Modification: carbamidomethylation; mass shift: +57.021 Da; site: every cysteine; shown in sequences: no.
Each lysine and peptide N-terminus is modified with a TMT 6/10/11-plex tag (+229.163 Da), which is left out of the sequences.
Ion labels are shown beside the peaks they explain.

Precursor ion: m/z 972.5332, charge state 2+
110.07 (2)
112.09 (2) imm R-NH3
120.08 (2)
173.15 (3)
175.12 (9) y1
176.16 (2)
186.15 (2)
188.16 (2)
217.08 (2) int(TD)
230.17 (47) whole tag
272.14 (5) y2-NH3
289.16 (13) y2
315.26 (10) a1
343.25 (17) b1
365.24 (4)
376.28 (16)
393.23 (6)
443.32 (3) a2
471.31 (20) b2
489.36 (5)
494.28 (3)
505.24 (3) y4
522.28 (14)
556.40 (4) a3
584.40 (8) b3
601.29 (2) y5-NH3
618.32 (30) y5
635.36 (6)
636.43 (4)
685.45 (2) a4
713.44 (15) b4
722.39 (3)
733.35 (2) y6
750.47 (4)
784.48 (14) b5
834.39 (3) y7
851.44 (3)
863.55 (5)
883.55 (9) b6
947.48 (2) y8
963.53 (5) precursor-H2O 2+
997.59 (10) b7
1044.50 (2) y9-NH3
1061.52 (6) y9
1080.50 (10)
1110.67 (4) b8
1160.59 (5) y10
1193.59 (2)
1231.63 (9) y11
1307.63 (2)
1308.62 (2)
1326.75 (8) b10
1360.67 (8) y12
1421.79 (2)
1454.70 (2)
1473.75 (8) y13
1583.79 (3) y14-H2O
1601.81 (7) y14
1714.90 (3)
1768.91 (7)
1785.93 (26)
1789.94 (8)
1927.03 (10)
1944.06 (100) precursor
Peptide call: LQLEAVNITDLSENR
Match confidence: 99%
Mods: only the fixed ones | Chemical formula: C80[13C]4H143N22[15N]O29 | Monoisotopic mass: 1943.0527 Da | Protein match: Interleukin-1 receptor antagonist protein (IL1RN, P18510) | Organism: Homo sapiens | Precursor neutral mass: 1943.052 Da | Residues the ladder does not order: S12-E13

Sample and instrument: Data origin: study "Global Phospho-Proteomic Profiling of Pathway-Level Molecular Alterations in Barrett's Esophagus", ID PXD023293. The sample comes from Homo sapiens. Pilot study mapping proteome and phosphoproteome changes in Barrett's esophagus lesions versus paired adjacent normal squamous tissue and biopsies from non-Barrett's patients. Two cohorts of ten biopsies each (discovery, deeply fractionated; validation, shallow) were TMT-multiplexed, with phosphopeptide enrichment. Experimental condition: material: esophageal biopsy; multiplexed: Barrett's esophagus, paired adjacent normal and non-Barrett's control biopsies. The sample was digested using trypsin. Run on Q Exactive HF-X. Charge deconvolution was applied to those fragments whose charge was readable.